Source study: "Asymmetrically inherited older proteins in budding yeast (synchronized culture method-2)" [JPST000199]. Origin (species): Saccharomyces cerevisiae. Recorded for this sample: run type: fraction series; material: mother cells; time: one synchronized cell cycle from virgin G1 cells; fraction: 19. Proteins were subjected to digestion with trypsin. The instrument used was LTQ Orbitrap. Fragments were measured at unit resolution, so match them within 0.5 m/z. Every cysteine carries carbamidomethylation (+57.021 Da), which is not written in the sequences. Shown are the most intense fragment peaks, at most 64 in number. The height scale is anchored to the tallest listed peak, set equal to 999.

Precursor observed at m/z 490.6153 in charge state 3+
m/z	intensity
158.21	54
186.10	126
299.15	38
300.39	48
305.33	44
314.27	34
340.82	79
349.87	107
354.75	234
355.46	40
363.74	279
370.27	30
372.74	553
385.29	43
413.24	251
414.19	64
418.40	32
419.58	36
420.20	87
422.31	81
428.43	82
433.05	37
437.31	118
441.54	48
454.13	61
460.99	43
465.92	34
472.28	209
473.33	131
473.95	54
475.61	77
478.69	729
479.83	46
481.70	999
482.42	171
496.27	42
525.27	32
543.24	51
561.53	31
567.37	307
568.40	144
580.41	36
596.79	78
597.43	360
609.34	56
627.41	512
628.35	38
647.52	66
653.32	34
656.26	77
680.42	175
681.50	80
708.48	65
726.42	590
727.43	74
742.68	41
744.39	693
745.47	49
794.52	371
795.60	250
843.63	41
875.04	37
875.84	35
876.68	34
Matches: {"NPSNVTLFK[Label:2H(4)]QDAK[Label:2H(4)]": 0.70}
Precursor neutral mass: 1468.824 Da
Labelled peaks: 744.39 y6, 726.42 b7, 372.74 y6^2, 597.43 y5, 567.37 b10^2, 363.74 b7^2 or y6-H2O^2, 413.24 b4, 354.75 b7-H2O^2, 437.31 b8^2, 420.20 y7-H2O^2 or y11^3, 428.43 b8-H2O^2, 727.43 b7 isotope, 414.19 b4 isotope, 745.47 y6 isotope, 299.15 b3, 580.41 y5-NH3